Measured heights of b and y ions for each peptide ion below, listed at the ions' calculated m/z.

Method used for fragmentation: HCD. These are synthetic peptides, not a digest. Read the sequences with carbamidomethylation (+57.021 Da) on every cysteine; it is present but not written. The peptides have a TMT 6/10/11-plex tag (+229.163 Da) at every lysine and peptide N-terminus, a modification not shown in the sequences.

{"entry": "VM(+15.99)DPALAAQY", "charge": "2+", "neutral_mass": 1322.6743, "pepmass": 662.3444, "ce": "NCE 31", "peakList": [[182.081, 50, "y1+"], [310.140, 70, "y2+"], [329.239, 20, "b1+"], [381.177, 10, "y3+"], [476.274, 10, "b2+"], [591.301, 240, "b3+"], [688.354, 30, "b4+"], [759.391, 999, "b5+"], [872.475, 450, "b6+"], [943.512, 380, "b7+"], [1014.549, 280, "b8+"], [1142.608, 20, "b9+"]]}

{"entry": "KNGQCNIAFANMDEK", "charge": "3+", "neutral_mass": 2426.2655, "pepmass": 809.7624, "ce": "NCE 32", "peakList": [[351.239, 12, "b2++"], [376.276, 108, "y1+"], [443.779, 48, "b4++"], [505.318, 289, "y2+"], [523.794, 96, "b5++"], [580.816, 662, "b6++"], [587.428, 36, "b1+"], [620.345, 217, "y3+"], [637.358, 650, "b7++"], [672.877, 999, "b8++"], [701.471, 12, "b2+"], [746.411, 481, "b9++"], [751.386, 180, "y4+"], [781.929, 313, "b10++"], [838.951, 180, "b11++"], [865.429, 385, "y5+"], [886.551, 36, "b4+"], [904.471, 60, "b12++"], [936.466, 421, "y6+"], [961.984, 132, "b13++"], [1026.506, 48, "b14++"], [1083.534, 421, "y7+"], [1154.571, 385, "y8+"], [1160.625, 84, "b6+"], [1267.655, 48, "y9+"], [1273.709, 48, "b7+"], [1344.746, 84, "b8+"], [1381.698, 24, "y10+"], [1491.814, 36, "b9+"], [1541.729, 12, "y11+"]]}

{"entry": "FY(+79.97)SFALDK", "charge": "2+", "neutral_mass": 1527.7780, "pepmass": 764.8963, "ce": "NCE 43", "peakList": [[376.276, 999, "y1+"], [377.239, 440, "b1+"], [491.303, 250, "y2+"], [604.387, 180, "y3+"], [620.268, 180, "b2+"], [675.424, 160, "y4+"], [707.300, 190, "b3+"], [822.492, 70, "y5+"], [854.369, 190, "b4+"], [909.524, 60, "y6+"], [925.406, 180, "b5+"], [1038.490, 50, "b6+"], [1153.517, 120, "b7+"]]}

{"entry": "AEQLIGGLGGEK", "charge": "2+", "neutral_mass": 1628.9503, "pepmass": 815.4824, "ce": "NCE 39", "peakList": [[301.207, 350, "b1+"], [376.276, 470, "y1+"], [430.250, 599, "b2+"], [505.318, 90, "y2+"], [558.308, 999, "b3+"], [562.340, 170, "y3+"], [619.361, 390, "y4+"], [671.393, 819, "b4+"], [732.445, 120, "y5+"], [784.477, 360, "b5+"], [789.467, 180, "y6+"], [841.498, 150, "b6+"], [846.488, 679, "y7+"], [898.520, 170, "b7+"], [959.572, 240, "y8+"], [1011.604, 80, "b8+"], [1068.625, 30, "b9+"], [1072.656, 90, "y9+"], [1125.646, 20, "b10+"], [1200.715, 30, "y10+"], [1254.689, 30, "b11+"], [1329.758, 40, "y11+"]]}

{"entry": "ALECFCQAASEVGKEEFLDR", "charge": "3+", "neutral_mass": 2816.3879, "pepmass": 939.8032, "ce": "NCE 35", "peakList": [[175.119, 999, "y1+"], [290.146, 60, "y2+"], [301.207, 480, "b1+"], [403.230, 70, "y3+"], [414.291, 330, "b2+"], [543.334, 500, "b3+"], [550.298, 200, "y4+"], [611.835, 90, "y8++"], [661.369, 190, "y9++"], [679.341, 200, "y5+"], [703.365, 579, "b4+"], [725.891, 70, "y10++"], [769.407, 140, "y11++"], [804.925, 90, "y12++"], [808.384, 150, "y6+"], [840.444, 100, "y13++"], [850.433, 519, "b5+"], [904.473, 70, "y14++"], [984.488, 70, "y15++"], [1005.513, 70, "b14++"], [1010.464, 260, "b6+"], [1058.023, 60, "y16++"], [1070.034, 90, "b15++"], [1134.556, 120, "b16++"], [1138.038, 130, "y17++"], [1138.522, 370, "b7+"], [1202.559, 80, "y18++"], [1208.090, 60, "b17++"], [1209.559, 170, "b8+"], [1222.663, 290, "y8+"], [1259.101, 150, "y19++"], [1280.596, 140, "b9+"], [1322.145, 310, "b19++"], [1367.629, 90, "b10+"], [1496.671, 90, "b11+"], [1537.806, 220, "y11+"], [1608.843, 210, "y12+"], [1679.880, 140, "y13+"]]}

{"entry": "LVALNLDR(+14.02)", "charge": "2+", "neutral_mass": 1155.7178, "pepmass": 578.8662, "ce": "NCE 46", "peakList": [[189.135, 999, "y1+"], [304.162, 70, "y2+"], [343.254, 480, "b1+"], [417.246, 50, "y3+"], [442.323, 360, "b2+"], [513.360, 500, "b3+"], [531.289, 30, "y4+"], [626.444, 170, "b4+"], [644.373, 40, "y5+"], [715.410, 70, "y6+"], [740.487, 130, "b5+"], [814.478, 70, "y7+"], [968.598, 20, "b7+"]]}

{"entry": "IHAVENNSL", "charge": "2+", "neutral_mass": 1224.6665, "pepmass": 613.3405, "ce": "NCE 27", "peakList": [[132.102, 10, "y1+"], [219.134, 90, "y2+"], [325.713, 70, "b4++"], [333.177, 60, "y3+"], [343.254, 60, "b1+"], [390.234, 150, "b5++"], [447.256, 340, "b6++"], [480.313, 140, "b2+"], [504.277, 939, "b7++"], [547.793, 999, "b8++"], [551.350, 200, "b3+"], [576.262, 60, "y5+"], [650.419, 380, "b4+"], [675.331, 20, "y6+"], [746.368, 10, "y7+"], [779.461, 230, "b5+"], [883.427, 20, "y8+"], [893.504, 130, "b6+"], [1007.547, 40, "b7+"]]}

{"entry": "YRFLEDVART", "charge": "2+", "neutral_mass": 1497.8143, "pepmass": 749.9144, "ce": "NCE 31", "peakList": [[446.272, 833, "y4+"], [527.282, 166, "b6++"], [561.299, 166, "y5+"], [690.385, 500, "b9++"], [938.530, 166, "b5+"], [950.494, 166, "y8+"], [1053.557, 999, "b6+"]]}